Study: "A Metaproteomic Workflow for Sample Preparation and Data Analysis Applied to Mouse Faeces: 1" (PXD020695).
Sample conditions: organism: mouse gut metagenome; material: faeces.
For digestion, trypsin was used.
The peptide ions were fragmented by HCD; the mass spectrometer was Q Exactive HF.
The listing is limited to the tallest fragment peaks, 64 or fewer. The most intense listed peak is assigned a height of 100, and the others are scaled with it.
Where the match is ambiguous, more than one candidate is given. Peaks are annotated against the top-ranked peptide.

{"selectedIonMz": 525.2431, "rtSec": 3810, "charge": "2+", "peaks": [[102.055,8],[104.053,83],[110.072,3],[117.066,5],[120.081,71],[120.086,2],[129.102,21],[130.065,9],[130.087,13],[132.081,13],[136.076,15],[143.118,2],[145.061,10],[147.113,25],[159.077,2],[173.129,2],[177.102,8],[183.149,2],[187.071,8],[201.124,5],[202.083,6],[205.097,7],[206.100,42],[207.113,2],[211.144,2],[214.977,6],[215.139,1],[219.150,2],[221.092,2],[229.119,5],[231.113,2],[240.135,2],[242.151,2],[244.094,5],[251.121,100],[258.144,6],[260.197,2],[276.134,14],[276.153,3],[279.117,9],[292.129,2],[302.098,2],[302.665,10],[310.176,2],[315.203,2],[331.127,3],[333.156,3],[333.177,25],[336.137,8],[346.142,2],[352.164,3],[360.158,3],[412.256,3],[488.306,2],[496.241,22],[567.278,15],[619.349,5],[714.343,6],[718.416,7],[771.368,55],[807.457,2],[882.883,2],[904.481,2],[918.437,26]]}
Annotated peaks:
147.113 → y1+
276.153 → y2+
333.177 → y3+
496.241 → y4+
567.278 → y5+
714.343 → y6+
771.368 → y7+
918.437 → y8+
279.117 → b2+
336.137 → b3+
129.102 → y1-H2O+
130.087 → y1-NH3+
258.144 → y2-H2O+
251.121 → a2+
159.077 → int(GE-CO)
177.102 → int(FG-CO)
187.071 → int(GE)
205.097 → int(FG)
221.092 → int(YG)
276.134 → int(GFA)
292.129 → int(AYG)
352.164 → int(FGF)
102.055 → E immonium
104.053 → M immonium
120.081 → F immonium
136.076 → Y immonium
Sequence: MFGFAYGEK (prob. 99%)
Modifications: none; Calculated mass: 1048.4688 Da; Precursor error: +2.7 ppm; Measured neutral mass: 1048.472 Da; Stretches of unproven order: none